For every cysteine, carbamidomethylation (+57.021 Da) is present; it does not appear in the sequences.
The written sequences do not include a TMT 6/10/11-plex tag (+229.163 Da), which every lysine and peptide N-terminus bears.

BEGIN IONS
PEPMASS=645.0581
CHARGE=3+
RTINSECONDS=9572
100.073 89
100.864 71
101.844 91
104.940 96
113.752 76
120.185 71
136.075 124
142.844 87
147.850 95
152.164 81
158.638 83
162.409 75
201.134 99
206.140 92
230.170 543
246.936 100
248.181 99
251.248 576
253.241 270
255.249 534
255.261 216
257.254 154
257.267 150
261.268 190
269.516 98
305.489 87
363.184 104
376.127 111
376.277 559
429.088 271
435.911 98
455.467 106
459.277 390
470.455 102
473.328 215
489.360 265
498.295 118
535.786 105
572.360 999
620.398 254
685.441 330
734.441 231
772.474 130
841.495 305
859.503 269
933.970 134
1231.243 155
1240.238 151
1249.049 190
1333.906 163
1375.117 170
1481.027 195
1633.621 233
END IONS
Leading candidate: ASALLSSVQLNMLK
Conf.: confident
Elemental formula: C80[13C]8H155N19[15N]2O24S
Precursor mass error: +2.1 ppm
Matched intensity: 40%
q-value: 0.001
Observed mass: 1932.152 Da
Order not shown by the fragments: A1-A3, V8-L10
Marked peaks: 376.277 [y1]; 489.360 [y2]; 620.398 [y3]; 734.441 [y4]; 459.277 [b3]; 572.360 [b4]; 685.441 [b5]; 772.474 [b6]; 859.503 [b7]; 841.495 [b7-H2O]; 230.170 [intact tag]

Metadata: Organism(s): Cyprinodon variegatus. Sample conditions: run type: fraction series; material: liver; sex: male; TMT mix: 5 ethinyl estradiol 100 ng/L pools and 5 solvent control (DMSO) pools; time: 7 days exposure. The peptides come from proteins digested with trypsin. Measured on LTQ Orbitrap Elite.